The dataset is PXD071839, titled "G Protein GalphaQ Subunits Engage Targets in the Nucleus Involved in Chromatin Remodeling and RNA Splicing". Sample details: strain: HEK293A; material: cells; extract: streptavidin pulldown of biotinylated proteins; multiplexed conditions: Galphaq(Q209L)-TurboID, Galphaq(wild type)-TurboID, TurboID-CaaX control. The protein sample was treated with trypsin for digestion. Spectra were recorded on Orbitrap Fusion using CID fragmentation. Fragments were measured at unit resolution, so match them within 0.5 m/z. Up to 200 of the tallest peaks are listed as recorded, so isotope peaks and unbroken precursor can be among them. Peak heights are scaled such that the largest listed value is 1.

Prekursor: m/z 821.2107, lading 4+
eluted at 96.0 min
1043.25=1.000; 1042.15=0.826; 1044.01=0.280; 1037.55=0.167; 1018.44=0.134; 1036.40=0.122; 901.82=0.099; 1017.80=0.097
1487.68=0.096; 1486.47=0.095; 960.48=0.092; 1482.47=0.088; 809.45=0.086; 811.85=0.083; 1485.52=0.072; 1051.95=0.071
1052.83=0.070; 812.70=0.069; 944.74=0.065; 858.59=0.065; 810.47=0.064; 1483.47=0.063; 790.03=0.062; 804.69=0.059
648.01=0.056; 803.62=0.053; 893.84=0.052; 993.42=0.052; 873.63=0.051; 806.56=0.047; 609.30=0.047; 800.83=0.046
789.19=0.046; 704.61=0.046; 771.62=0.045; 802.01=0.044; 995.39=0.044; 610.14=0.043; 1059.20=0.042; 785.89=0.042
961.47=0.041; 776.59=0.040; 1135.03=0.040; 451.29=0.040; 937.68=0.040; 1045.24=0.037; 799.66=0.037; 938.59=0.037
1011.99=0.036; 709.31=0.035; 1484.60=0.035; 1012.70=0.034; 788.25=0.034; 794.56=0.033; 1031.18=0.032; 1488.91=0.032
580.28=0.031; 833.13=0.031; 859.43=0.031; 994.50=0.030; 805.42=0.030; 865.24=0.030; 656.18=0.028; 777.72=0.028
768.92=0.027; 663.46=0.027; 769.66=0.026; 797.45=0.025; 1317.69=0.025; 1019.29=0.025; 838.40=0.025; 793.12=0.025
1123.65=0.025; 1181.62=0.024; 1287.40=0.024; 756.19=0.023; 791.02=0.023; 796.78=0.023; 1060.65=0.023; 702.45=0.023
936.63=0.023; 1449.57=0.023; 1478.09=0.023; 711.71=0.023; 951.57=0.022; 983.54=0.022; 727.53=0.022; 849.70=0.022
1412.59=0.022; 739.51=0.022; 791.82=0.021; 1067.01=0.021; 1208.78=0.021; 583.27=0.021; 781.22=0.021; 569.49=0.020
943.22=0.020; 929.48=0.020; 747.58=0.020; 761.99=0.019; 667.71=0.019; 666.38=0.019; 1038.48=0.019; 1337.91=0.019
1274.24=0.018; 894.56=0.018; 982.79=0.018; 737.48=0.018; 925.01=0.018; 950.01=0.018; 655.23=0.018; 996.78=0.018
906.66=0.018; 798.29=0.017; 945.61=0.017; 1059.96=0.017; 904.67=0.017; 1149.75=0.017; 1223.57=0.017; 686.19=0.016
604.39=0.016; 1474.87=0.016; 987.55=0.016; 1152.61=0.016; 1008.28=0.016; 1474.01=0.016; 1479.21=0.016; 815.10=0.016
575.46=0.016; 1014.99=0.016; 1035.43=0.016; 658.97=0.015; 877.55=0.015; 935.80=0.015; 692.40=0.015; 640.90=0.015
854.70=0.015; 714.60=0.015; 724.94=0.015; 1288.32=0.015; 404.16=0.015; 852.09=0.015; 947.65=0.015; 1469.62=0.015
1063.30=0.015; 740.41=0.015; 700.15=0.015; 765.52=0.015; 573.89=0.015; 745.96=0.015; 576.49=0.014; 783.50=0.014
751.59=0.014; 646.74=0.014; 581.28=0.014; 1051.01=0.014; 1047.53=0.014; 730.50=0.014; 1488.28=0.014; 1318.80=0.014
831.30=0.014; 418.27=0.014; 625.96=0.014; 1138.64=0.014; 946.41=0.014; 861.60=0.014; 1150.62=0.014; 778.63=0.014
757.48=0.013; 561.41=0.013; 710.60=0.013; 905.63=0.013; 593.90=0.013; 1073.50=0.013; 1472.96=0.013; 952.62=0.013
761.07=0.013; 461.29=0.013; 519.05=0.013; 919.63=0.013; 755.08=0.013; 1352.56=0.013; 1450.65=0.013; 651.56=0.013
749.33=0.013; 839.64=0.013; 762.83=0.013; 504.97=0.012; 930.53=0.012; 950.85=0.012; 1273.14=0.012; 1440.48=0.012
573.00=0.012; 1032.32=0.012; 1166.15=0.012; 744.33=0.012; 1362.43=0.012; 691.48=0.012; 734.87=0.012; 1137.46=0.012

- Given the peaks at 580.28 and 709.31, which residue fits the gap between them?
  It works out to 129.03, which fits glutamate (E) (residue mass 129.04).

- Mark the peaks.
  y1 +K[+304.2071] 451.29
y2 +E 580.28
y3 +E 709.31
y4 +E 838.40
y5 +L 951.57
y9 1317.69
y12 2+ +GSR 809.45
y20 3+ 960.48
b4 1036.40
b19 3+ 901.82
y2 M+1 581.28
y5 M+1 952.62
y9 M+1 1318.80

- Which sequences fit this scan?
  [+304.2071]-VAEK[+304.2071]EELEQGSRPAPTLEEEK[+304.2071] - near certain

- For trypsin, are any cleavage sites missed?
  1, on the C-terminal side of K4.